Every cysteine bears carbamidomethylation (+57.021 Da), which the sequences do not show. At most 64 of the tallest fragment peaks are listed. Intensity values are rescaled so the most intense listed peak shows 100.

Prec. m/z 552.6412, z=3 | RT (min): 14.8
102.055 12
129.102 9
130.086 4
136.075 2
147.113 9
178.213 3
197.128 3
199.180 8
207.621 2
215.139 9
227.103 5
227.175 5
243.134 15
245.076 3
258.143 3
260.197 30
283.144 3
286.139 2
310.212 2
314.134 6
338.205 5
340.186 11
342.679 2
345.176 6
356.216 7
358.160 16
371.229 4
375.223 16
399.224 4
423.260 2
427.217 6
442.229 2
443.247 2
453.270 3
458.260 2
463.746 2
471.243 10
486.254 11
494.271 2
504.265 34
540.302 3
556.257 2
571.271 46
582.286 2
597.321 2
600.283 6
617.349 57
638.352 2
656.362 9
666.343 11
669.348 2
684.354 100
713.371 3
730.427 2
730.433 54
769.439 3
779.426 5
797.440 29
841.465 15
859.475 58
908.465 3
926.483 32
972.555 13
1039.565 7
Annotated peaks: {"684.354": "b6+", "859.475": "y7+", "617.349": "y5+", "730.433": "y6+", "571.271": "b5+", "504.265": "y4+", "926.483": "b8+", "260.197": "y2+", "797.440": "b7+", "358.160": "internal-IED", "375.223": "y3+", "243.134": "internal-EL", "841.465": "y7-H2O+", "972.555": "y8+", "102.055": "imm. E", "666.343": "b6-H2O+", "340.186": "internal-PEL", "486.254": "y4-H2O+", "471.243": "internal-LIED", "147.113": "y1+", "129.102": "y1-H2O+", "656.362": "a6+", "215.139": "internal-EL-CO", "199.180": "internal-LL-CO", "356.216": "internal-ELL", "1039.565": "b9+", "314.134": "internal-ESP", "345.176": "b3+", "427.217": "internal-SPEL", "227.103": "internal-PE", "227.175": "internal-LL", "338.205": "internal-ELL-H2O", "779.426": "b7-H2O+", "130.086": "y1-NH3+", "399.224": "b7++", "258.143": "b2+", "245.076": "internal-ED", "908.465": "b8-H2O+", "769.439": "a7+", "453.270": "internal-PELL", "342.679": "b6++", "442.229": "b4+", "286.139": "b5++", "463.746": "b8++"}
Call: KESPELLELIEDLK
How sure: 99%
Mods: none; Theoretical neutral mass: 1654.9029 Da; Explained intensity: 93%; Backbone bonds with an ion: 12 of 13; Observed mass: 1654.902 Da

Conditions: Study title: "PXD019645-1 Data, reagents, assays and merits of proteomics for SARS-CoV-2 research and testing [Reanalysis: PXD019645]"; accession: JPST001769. The data also served to build spectral libraries for DIA and PRM assays of SARS-CoV-2 proteins. Protease: trypsin. The data come from Orbitrap Fusion Lumos.